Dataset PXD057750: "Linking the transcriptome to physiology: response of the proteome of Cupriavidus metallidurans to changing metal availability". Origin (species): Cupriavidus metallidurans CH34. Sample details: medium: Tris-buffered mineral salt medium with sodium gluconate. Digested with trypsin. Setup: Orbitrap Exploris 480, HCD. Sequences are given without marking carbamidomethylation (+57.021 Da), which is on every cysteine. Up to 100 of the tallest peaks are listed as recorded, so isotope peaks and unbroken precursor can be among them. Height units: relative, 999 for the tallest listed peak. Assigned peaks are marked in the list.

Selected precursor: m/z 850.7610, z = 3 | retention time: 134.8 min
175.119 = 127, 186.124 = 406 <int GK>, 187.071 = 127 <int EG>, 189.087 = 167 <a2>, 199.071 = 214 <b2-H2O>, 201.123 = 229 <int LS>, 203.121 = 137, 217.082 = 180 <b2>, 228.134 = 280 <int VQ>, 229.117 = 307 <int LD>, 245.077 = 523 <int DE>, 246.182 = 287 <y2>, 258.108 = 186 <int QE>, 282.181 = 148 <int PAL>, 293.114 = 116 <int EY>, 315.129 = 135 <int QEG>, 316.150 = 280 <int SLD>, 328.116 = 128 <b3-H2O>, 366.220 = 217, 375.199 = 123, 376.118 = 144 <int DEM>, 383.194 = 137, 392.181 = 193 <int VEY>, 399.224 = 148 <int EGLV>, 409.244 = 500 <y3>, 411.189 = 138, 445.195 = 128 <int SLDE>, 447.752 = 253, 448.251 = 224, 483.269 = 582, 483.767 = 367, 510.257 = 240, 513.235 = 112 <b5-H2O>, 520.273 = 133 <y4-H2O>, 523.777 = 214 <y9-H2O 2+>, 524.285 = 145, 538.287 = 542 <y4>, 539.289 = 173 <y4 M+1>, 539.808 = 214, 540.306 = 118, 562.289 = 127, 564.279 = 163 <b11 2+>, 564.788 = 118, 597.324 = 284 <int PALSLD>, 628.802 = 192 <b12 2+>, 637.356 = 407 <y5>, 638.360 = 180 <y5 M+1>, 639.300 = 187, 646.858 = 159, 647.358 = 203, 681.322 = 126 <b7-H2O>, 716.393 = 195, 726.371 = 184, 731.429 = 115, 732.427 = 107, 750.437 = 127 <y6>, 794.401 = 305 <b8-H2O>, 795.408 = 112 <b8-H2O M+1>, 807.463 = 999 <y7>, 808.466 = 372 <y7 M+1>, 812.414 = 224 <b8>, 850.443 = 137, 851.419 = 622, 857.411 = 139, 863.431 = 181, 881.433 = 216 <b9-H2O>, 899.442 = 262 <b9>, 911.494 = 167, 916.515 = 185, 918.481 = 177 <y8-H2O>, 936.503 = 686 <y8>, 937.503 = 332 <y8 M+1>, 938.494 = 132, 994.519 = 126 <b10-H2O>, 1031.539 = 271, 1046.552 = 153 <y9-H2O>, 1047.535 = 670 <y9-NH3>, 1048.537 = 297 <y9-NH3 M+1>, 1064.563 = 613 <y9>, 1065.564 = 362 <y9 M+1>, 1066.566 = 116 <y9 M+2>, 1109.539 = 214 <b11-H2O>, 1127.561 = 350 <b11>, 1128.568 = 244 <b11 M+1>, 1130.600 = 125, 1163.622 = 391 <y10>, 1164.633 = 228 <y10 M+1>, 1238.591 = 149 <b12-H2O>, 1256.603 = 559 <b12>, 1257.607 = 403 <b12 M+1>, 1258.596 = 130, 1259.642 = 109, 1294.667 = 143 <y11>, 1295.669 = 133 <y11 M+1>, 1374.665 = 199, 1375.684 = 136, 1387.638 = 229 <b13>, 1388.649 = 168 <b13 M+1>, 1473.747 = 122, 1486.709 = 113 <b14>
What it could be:
  ESEGKPALSLDEMVQEGLVEYVK (secure, 99%)
Mods: none
Formula: C111H180N26O40S
Error: +1.6 ppm
Bonds covered: 14 of 22
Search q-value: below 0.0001
Organism: Cupriavidus metallidurans
Measured neutral mass: 2549.261 Da
Order taken from the database: E1-S2, E3-L8, L10-D11, V22-K23